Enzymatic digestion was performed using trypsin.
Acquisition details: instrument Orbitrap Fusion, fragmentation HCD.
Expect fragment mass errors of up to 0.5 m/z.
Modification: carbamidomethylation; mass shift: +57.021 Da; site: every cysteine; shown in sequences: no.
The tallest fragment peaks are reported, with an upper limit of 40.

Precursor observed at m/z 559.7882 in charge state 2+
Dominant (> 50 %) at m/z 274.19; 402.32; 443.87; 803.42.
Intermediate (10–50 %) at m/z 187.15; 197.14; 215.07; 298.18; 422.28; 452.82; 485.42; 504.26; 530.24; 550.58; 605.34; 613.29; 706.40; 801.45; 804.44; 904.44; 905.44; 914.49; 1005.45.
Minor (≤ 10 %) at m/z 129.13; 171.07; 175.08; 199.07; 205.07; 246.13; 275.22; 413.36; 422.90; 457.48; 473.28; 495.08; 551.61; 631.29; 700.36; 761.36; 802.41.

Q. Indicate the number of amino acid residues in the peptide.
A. A total of 10 residues.

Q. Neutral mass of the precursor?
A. Using (m/z − 1.00728) × 2, the mass is 1117.562 Da.

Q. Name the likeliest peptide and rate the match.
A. LTTPTTDDVR
Reliability: 99%

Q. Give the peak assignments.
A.
175.08	y1
187.15	a2
197.14	b2-H2O
215.07	b2
274.19	y2
298.18	b3-H2O
402.32	y7++
413.36	b4
443.87	y8-H2O++
452.82	y8++
504.26	y4
605.34	y5
706.40	y6
803.42	y7
804.44	y7 iso1
904.44	y8
905.44	y8 iso1
1005.45	y9

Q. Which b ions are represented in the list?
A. b2 and b4.